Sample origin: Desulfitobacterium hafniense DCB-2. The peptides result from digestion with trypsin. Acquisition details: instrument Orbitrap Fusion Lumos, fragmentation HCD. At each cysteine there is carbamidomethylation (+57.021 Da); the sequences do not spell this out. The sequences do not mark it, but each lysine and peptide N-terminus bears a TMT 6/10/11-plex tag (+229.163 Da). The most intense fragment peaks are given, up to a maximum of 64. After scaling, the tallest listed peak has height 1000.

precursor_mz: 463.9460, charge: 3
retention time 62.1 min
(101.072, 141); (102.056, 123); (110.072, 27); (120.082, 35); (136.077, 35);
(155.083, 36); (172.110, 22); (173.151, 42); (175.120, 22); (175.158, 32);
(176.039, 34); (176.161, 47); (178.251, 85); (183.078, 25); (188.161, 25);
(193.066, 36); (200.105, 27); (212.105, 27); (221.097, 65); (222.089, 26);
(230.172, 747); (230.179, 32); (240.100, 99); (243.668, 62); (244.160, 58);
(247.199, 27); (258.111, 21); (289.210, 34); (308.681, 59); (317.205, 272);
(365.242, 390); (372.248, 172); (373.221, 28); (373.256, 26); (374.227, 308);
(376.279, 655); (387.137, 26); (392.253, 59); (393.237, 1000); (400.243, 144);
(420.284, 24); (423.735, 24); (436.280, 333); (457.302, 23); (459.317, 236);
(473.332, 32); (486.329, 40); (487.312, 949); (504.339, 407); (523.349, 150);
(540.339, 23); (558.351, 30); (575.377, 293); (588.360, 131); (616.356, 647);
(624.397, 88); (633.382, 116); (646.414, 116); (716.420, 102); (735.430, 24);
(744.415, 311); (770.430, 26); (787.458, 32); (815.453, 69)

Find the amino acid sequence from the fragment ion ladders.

The precursor m/z of 463.9460 at charge 3+ translates to a neutral mass of 1388.816 Da.

y ladder, read from the C-terminal end, beginning with water plus a proton (19.018):
y1 376.279: +357.261 = K(+229.16)
y2 504.339: +128.060 = Q
y3 575.377: +71.038 = A
y4 646.414: +71.037 = A
Subtract the last y ion from the whole peptide (MH+): 743.41 = a gap of unknown composition

b ladder (N-terminus first), start = proton (1.007):
b1 317.205: +316.198 = S with the terminal +229.16
b2 374.227: +57.022 = G
b3 487.312: +113.085 = L/I
b4 616.356: +129.044 = E
b5 744.415: +128.059 = Q
b6 815.453: +71.038 = A
Difference between MH+ less water and the last b ion: 556.36 = a gap of unknown composition

Record: peptide SGLEQAAQK, matched; mass 1388.803 Da, calculated. Telling L from I takes more than these masses.

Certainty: 99%
Fragment assignments:
101.072	Q immonium
102.056	E immonium
172.110	int. QA-CO
200.105	int. QA
230.172	tag ion
240.100	int. EQ-H2O
244.160	y2-NH3^2+
258.111	int. EQ
289.210	a1
317.205	b1
374.227	b2
376.279	y1
459.317	a3
486.329	y2-H2O
487.312	b3
504.339	y2
558.351	y3-NH3
575.377	y3
588.360	a4
616.356	b4
646.414	y4
716.420	a5
744.415	b5
787.458	a6
815.453	b6